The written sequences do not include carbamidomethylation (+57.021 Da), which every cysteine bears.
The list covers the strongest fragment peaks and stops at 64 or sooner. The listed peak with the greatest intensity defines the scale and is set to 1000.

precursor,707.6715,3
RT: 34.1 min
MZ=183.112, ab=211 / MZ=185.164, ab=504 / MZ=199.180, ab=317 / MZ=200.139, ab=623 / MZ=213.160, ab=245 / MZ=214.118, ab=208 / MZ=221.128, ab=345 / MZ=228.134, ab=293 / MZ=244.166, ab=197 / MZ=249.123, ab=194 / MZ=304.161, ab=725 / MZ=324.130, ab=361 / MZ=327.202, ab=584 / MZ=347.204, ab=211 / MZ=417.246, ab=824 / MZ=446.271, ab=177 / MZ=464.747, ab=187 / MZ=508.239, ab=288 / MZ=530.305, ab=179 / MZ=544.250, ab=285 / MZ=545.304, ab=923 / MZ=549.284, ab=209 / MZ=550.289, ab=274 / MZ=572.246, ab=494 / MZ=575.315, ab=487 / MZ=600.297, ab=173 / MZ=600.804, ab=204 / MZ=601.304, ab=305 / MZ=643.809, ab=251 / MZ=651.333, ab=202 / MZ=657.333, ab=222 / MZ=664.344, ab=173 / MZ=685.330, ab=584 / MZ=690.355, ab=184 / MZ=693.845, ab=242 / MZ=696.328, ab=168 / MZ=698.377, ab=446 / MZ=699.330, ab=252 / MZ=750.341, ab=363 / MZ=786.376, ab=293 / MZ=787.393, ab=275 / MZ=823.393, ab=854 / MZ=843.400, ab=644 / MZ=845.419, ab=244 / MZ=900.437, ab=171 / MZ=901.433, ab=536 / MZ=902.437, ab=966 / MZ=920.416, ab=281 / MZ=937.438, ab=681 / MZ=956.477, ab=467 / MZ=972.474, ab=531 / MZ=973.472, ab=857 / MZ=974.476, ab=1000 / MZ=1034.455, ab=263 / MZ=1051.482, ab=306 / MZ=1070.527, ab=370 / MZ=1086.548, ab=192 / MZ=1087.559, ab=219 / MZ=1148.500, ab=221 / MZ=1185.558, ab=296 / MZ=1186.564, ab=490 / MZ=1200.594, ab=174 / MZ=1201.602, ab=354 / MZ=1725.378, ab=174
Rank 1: FTDAHITGLNNNDYQIER - 99%
Calculated monoisotopic mass: 2119.9923 Da
Mass error: +0.2 ppm
Explained intensity: 40%
Source protein: Sterol 24-C-methyltransferase (CTHT_0006340, G0RYD9)
Species: Chaetomium thermophilum
Explained peaks:
MZ=183.112, ab=211, assignment=unknown / MZ=185.164, ab=504, assignment=unknown / MZ=199.180, ab=317, assignment=unknown / MZ=200.139, ab=623, assignment=unknown / MZ=213.160, ab=245, assignment=unknown / MZ=214.118, ab=208, assignment=unknown / MZ=221.128, ab=345, assignment=a2 / MZ=228.134, ab=293, assignment=unknown / MZ=244.166, ab=197, assignment=unknown / MZ=249.123, ab=194, assignment=b2 / MZ=304.161, ab=725, assignment=y2 / MZ=324.130, ab=361, assignment=DAH internal / MZ=327.202, ab=584, assignment=unknown / MZ=347.204, ab=211, assignment=unknown / MZ=417.246, ab=824, assignment=y3 / MZ=446.271, ab=177, assignment=unknown / MZ=464.747, ab=187, assignment=unknown / MZ=508.239, ab=288, assignment=unknown / MZ=530.305, ab=179, assignment=unknown / MZ=544.250, ab=285, assignment=a5 / MZ=545.304, ab=923, assignment=y4 / MZ=549.284, ab=209, assignment=unknown / MZ=550.289, ab=274, assignment=unknown / MZ=572.246, ab=494, assignment=b5 / MZ=575.315, ab=487, assignment=unknown / MZ=600.297, ab=173, assignment=unknown / MZ=600.804, ab=204, assignment=unknown / MZ=601.304, ab=305, assignment=unknown / MZ=643.809, ab=251, assignment=unknown / MZ=651.333, ab=202, assignment=unknown / MZ=657.333, ab=222, assignment=a6 / MZ=664.344, ab=173, assignment=unknown / MZ=685.330, ab=584, assignment=b6 / MZ=690.355, ab=184, assignment=y5-H2O / MZ=693.845, ab=242, assignment=unknown / MZ=696.328, ab=168, assignment=unknown / MZ=698.377, ab=446, assignment=unknown / MZ=699.330, ab=252, assignment=unknown / MZ=750.341, ab=363, assignment=unknown / MZ=786.376, ab=293, assignment=b7 / MZ=787.393, ab=275, assignment=unknown / MZ=823.393, ab=854, assignment=y6 / MZ=843.400, ab=644, assignment=b8 / MZ=845.419, ab=244, assignment=unknown / MZ=900.437, ab=171, assignment=unknown / MZ=901.433, ab=536, assignment=unknown / MZ=902.437, ab=966, assignment=unknown / MZ=920.416, ab=281, assignment=y7-NH3 / MZ=937.438, ab=681, assignment=y7 / MZ=956.477, ab=467, assignment=b9 / MZ=972.474, ab=531, assignment=unknown / MZ=973.472, ab=857, assignment=unknown / MZ=974.476, ab=1000, assignment=unknown / MZ=1034.455, ab=263, assignment=y8-NH3 / MZ=1051.482, ab=306, assignment=y8 / MZ=1070.527, ab=370, assignment=b10 / MZ=1086.548, ab=192, assignment=unknown / MZ=1087.559, ab=219, assignment=unknown / MZ=1148.500, ab=221, assignment=y9-NH3 / MZ=1185.558, ab=296, assignment=unknown / MZ=1186.564, ab=490, assignment=unknown / MZ=1200.594, ab=174, assignment=unknown / MZ=1201.602, ab=354, assignment=unknown / MZ=1725.378, ab=174, assignment=unknown

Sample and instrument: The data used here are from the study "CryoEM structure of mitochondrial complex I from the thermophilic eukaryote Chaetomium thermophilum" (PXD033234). The material is from Thermochaetoides thermophila. Mitochondrial complex I was purified from the thermophilic fungus Chaetomium thermophilum for a cryo-EM structure study. A single proteomic run checks the protein composition of the purified complex. Recorded for this sample: material: purified mitochondrial complex I. Peptides were generated by digestion with trypsin. Instrument: Orbitrap Fusion Lumos; fragmentation: HCD.